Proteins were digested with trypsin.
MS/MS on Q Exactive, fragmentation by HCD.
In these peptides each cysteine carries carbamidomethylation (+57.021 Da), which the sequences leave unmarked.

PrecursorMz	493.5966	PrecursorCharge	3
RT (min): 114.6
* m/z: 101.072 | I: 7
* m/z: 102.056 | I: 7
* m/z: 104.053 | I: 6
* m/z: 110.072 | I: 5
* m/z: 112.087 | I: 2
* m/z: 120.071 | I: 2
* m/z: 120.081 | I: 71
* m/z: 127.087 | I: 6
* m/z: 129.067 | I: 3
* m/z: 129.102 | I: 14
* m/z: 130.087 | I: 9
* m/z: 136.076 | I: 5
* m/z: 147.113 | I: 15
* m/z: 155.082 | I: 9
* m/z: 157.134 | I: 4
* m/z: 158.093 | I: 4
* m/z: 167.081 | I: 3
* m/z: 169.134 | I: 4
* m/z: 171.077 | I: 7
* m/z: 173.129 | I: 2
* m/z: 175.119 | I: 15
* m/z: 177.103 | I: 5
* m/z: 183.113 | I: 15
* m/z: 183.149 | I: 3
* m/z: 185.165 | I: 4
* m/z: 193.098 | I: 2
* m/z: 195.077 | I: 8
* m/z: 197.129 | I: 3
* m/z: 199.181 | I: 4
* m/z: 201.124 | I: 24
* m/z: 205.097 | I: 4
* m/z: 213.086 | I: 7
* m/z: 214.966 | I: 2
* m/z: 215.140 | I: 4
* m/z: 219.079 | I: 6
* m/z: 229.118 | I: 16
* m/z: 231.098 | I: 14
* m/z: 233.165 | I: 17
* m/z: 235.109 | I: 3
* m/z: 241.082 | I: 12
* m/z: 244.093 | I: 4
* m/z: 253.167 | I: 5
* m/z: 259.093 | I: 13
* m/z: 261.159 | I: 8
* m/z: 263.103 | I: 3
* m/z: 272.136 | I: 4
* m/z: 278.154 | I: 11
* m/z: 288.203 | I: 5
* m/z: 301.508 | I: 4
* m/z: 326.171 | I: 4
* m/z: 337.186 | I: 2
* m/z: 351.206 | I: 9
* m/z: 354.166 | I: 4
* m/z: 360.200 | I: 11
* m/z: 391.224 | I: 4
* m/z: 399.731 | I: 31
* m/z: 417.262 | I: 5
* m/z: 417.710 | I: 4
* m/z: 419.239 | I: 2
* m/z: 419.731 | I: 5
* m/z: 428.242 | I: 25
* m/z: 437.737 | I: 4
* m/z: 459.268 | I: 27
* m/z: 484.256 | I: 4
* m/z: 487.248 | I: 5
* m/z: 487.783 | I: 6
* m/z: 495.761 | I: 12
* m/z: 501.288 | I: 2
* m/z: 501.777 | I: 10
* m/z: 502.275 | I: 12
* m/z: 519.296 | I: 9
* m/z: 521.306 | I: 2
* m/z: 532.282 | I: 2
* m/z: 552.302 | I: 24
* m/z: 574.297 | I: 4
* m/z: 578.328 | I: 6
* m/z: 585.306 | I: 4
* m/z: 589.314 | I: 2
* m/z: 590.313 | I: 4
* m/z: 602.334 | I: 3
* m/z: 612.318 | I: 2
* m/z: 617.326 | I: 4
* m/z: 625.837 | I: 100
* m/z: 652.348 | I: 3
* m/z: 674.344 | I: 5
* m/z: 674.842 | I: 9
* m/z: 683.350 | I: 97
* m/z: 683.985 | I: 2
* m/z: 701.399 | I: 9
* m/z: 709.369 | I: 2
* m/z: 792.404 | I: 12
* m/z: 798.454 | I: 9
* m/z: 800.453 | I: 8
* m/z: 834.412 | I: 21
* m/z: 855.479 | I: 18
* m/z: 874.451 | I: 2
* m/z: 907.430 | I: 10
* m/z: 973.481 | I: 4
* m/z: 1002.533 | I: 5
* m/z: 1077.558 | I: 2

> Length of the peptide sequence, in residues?
12 amino acid residues.

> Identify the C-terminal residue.
R (arginine).

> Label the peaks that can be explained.
112.087 = immonium R-NH3; 120.081 = immonium F; 136.076 = immonium Y; 158.093 = y1-NH3; 175.119 = y1; 201.124 = a2; 229.118 = b2; 233.165 = internal FI-CO; 235.109 = internal DF-CO; 261.159 = internal FI; 263.103 = internal DF; 272.136 = y2-NH3; 360.200 = y3; 417.262 = internal FIR; 417.710 = y7²⁺; 459.268 = y4; 487.248 = y8-NH3²⁺; 495.761 = y8²⁺; 552.302 = y9²⁺; 574.297 = y5; 617.326 = y10-NH3²⁺; 625.837 = y10²⁺; 674.344 = y11-H2O²⁺; 674.842 = y11-NH3²⁺; 683.350 = y11²⁺; 834.412 = y7; 973.481 = y8-NH3

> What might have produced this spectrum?
LDFIRPYDVANR, probability 99%

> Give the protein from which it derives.
Proteasome subunit beta (cpsmb7, Q7ZT63, Gallus gallus), residues 226 to 237.

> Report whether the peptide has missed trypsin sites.
Missed sites: 0.